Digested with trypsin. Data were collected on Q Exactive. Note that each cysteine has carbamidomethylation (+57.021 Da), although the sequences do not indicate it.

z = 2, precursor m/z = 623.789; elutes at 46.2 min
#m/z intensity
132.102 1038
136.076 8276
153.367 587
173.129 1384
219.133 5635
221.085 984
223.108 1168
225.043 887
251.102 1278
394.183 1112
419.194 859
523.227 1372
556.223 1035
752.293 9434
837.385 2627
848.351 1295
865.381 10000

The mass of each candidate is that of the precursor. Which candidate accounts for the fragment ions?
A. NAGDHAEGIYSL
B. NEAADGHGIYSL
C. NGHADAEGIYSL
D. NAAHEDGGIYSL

D, i.e. NAAHEDGGIYSL.

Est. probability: 99%
Identified fragments: y1+ at 132.102, immonium Y at 136.076, y2+ at 219.133, YS-CO internal at 223.108, YS internal at 251.102, b4+ at 394.183, b5+ at 523.227, b8+ at 752.293, a9+ at 837.385, b9-NH3+ at 848.351, b9+ at 865.381